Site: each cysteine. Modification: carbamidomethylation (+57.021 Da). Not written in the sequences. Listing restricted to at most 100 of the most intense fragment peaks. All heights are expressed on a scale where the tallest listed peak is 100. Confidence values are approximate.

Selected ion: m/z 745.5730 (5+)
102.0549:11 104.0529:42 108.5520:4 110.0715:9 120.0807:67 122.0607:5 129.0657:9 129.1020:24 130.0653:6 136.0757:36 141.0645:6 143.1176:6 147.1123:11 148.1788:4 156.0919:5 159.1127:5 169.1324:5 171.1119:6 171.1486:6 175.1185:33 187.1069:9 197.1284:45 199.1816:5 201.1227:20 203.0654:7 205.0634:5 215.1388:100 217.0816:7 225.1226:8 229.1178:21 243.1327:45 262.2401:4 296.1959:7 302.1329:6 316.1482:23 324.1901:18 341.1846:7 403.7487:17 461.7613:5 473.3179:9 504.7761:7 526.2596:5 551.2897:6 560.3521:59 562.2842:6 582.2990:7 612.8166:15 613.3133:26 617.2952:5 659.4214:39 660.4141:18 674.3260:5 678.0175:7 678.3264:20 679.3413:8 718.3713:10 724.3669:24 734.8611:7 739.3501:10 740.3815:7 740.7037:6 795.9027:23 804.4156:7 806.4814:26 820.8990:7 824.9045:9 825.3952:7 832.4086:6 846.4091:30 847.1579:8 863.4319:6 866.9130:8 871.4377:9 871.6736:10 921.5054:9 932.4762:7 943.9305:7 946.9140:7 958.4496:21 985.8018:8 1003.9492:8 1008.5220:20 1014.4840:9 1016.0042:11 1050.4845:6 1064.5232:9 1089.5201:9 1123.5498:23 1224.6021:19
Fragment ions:
175.1185	y1
473.3179	y4
560.3521	y5
659.4214	y6
806.4814	y7
403.7487	y7^2
921.5054	y8
504.7761	y9^2
562.2842	y10^2
1224.6021	y11
612.8166	y11^2
678.3264	y12^2
863.4319	y16^2
243.1327	b2
804.4156	y15-NH3^2
225.1226	b2-H2O
324.1901	b3-H2O
526.2596	b5-H2O
102.0549	a1
215.1388	a2
143.1176	internal AV-CO
159.1127	internal VS-CO
171.1119	internal AV
187.1069	internal VS
201.1227	internal DL-CO
203.0654	internal SD
217.0816	internal TD
229.1178	internal DL
302.1329	internal VSD
316.1482	internal SDL
104.0529	imm(M)
110.0715	imm(H)
120.0807	imm(F)
Best candidate: EIVSDLIDSCM[Oxidation]KNLHNITGVLMTDSDFVSAVKR
Chance of being right: 65%
Next best: EIVSDLIDSCMKNLHNITGVLM[Oxidation]TDSDFVSAVKR, probability 20%
The peaks do not settle the modification site.
Protein: A-kinase anchor protein 4 (AKAP4, Q5JQC9)
Position in protein: 377-409
Observed mass: 3722.829 Da

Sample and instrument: Species sampled: Homo sapiens. Experimental condition: material: ejaculated spermatozoa. Peptides were produced with trypsin as the protease. Fragmentation mode: HCD.